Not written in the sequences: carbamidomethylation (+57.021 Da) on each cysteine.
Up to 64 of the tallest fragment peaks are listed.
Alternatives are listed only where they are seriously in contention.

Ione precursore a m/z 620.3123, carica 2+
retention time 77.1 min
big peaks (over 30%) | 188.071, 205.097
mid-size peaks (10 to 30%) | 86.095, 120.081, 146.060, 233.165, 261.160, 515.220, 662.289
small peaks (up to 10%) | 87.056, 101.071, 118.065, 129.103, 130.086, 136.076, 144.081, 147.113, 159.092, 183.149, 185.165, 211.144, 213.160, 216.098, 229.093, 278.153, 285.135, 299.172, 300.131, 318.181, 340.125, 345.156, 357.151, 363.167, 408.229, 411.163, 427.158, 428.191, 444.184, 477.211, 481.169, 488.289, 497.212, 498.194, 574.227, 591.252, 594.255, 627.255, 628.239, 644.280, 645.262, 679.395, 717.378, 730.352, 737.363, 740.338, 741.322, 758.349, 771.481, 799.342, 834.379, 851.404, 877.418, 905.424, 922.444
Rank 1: FIFSQNNAIW [99%]
Calculated mass: 1238.6084 Da; Share of listed intensity explained: 42%; Backbone bonds with an ion: 6 of 9; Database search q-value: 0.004; Source protein: META domain-containing protein (FUT82_14240, A0A0B7GWS9); Order not shown by the fragments: F1-I2, S4-N6
Fragment annotation: 86.095 [immonium L/I], 87.056 [immonium N], 101.071 [immonium Q], 120.081 [immonium F], 159.092 [immonium W], 205.097 [y1], 233.165 [a2], 261.160 [b2], 299.172 [int. NAI], 300.131 [int. NNA], 318.181 [y2], 345.156 [int. FSQ-H2O], 357.151 [int. QNN], 363.167 [int. FSQ], 408.229 [b3], 428.191 [int. QNNA], 444.184 [int. SQNN], 477.211 [int. FSQN], 737.363 [b6], 834.379 [b7-NH3], 851.404 [b7], 905.424 [b8-NH3], 922.444 [b8]

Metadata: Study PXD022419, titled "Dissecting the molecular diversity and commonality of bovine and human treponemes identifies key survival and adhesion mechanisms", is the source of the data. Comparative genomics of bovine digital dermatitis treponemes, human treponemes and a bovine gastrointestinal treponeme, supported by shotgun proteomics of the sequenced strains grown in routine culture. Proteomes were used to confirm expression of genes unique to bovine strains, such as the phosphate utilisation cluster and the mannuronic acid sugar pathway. Recorded for this sample: organism: Treponema phagedenis; material: cell pellet. Protein digestion was performed with trypsin. Mass spectrometer: Q Exactive.